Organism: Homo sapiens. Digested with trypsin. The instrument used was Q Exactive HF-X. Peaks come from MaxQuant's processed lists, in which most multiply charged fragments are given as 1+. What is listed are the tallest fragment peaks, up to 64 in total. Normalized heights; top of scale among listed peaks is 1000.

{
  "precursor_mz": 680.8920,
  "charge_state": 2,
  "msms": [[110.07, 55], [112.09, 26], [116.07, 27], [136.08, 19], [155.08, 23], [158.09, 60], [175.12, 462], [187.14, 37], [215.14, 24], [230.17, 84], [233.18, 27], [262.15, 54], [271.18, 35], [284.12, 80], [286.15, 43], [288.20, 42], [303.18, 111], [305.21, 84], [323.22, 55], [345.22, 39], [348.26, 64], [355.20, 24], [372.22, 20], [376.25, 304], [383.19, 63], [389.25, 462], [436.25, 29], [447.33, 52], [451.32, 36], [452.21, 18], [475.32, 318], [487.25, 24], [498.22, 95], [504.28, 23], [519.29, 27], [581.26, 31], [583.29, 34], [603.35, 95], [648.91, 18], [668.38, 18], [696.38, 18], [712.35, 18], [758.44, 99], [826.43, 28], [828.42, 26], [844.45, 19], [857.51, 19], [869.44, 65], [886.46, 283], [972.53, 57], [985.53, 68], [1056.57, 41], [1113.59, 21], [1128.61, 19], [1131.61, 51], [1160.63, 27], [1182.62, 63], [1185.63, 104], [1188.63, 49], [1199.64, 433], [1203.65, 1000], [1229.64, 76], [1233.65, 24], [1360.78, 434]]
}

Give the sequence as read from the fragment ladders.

The precursor, m/z 680.8920 with charge state 2+, has neutral mass 1359.769 Da.

Series: y; read from: C-terminus; start: water plus a proton (19.018):
y1 175.12: +156.10 = R
y2 288.20: +113.08 = L/I
y3 389.25: +101.05 = T
y4 504.28: +115.03 = D
y5 603.35: +99.07 = V
y? 886.46: +283.11 = an open gap
y? 985.53: +99.07 = V
MH+ minus the last y ion: 375.25 = A with the terminal +304.21

b series | from N-terminus | start H+ (1.007):
b1 376.25: +375.24 = A with the terminal +304.21
b2 475.32: +99.07 = V
b? 758.44: +283.12 = a mass that would fit P + W
b? 857.51: +99.07 = V
b? 972.53: +115.02 = D
Gap between the last b ion and the whole peptide (MH+, less water): 370.24 = an open gap

Combined: [TMTpro]-AV{283.12}VDTLR. These steps give only the mass of each gap. Read L as L or I.

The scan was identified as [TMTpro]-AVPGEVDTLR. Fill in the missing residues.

283.12 Da is PGE, whose residues add up to 283.117.
The peptide's calculated mass is 1359.768 Da.

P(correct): 99%
Fragment matches: 175.12 -> y1, 389.25 -> y3, 1360.78 -> precursor, 475.32 -> b2, 376.25 -> b1, 886.46 -> y8, 758.44 -> b5, 603.35 -> y5, 498.22 -> int(PGEVD), 305.21 -> tag ion, 284.12 -> int(PGE), 985.53 -> y9, 869.44 -> y8-NH3, 348.26 -> a1, 383.19 -> int(VPGE), 158.09 -> y1-NH3, 972.53 -> b7, 447.33 -> a2, 288.20 -> y2, 187.14 -> int(TL-CO), 271.18 -> y2-NH3, 112.09 -> R-NH3 immonium, 215.14 -> int(TL), 487.25 -> y4-NH3, 504.28 -> y4, 155.08 -> int(PG), 372.22 -> y3-NH3, 857.51 -> b6